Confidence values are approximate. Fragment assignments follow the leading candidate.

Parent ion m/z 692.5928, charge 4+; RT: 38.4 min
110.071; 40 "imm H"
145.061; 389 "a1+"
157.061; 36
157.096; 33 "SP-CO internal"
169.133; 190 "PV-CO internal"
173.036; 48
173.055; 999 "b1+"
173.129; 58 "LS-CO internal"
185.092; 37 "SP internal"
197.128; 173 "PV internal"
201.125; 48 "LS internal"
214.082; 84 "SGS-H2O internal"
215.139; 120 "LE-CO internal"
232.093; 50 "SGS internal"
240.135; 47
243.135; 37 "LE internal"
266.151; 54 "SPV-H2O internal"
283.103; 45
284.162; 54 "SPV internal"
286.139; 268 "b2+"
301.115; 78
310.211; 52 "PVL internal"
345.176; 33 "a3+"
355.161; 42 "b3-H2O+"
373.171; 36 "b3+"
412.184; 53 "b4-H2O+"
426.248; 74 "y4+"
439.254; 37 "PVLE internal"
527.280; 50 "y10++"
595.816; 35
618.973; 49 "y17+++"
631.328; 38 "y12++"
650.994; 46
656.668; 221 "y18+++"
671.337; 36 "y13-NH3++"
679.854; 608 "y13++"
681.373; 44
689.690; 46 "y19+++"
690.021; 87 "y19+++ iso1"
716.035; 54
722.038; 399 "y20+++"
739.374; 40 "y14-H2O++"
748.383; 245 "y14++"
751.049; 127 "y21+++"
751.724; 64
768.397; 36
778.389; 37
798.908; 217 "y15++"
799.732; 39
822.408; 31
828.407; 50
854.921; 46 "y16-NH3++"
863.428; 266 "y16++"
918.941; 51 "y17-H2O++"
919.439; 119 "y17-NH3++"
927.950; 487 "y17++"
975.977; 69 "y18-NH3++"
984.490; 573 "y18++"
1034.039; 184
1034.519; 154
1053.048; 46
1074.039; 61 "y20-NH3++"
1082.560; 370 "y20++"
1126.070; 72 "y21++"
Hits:
#1 [Carbamyl]-ELSGSSPVLEETHPAHQQGASRPGPR, 0.90
Modifications: carbamylation on the N-terminus | Formula: C115H183N39O41 | Mass error: -0.5 ppm | Bonds covered: 15 of 25 | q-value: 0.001 | Protein match: Lysosomal alpha-glucosidase (GAA, P10253) | Protein positions: 41-66 | Species: Homo sapiens | Measured neutral mass: 2766.342 Da | Order not shown by the fragments: G4-S5, A15-H16, Q17-R22, P23-R26

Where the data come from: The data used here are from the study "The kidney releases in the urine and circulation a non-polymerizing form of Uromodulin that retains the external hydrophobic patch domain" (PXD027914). organism=Homo sapiens. Experimental condition: material: urine; method: Orbitrap Exploris 480, FAIMS 3 compensation voltages, 180 min gradient. Enzyme used for proteolysis: trypsin. The method of fragmentation was HCD.